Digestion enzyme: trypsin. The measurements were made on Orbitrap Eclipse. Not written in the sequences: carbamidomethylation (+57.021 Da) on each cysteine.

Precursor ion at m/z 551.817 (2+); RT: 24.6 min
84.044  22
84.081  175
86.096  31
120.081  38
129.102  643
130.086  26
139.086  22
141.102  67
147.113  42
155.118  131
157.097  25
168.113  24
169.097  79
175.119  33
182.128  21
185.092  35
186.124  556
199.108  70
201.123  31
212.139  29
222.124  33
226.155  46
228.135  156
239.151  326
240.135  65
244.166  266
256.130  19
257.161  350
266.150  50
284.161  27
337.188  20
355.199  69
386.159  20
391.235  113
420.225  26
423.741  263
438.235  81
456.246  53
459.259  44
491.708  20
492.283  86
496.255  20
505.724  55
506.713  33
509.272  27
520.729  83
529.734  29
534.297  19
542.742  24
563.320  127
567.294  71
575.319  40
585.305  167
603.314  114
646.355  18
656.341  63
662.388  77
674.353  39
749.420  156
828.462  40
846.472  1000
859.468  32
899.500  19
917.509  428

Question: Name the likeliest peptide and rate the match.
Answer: GKAPSVATFPK
Assignment confidence: 99%

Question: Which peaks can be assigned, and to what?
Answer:
Imm-K-NH3 84.081
Imm-F 120.081
y1-H2O 129.102
y1-NH3 130.086
y1 147.113
internal PS-CO 157.097
b2-H2O 168.113
b2-NH3 169.097
internal PS 185.092
b2 186.124
y2-H2O 226.155
b3-H2O 239.151
b3-NH3 240.135
y2 244.166
internal APS 256.130
b3 257.161
internal PSV-H2O 266.150
internal PSV 284.161
b4-NH3 337.188
internal APSV 355.199
y3 391.235
y8++ 423.741
internal PSVAT 456.246
y9++ 459.259
y4 492.283
y5 563.320
internal PSVATF 603.314
y6 662.388
y7 749.420
y8-H2O 828.462
y8 846.472
b9 859.468
y9-H2O 899.500
y9 917.509

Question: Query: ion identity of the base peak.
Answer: mz=846.472; ion=y8; description=the last 8 residues (PSVATFPK), charge 1+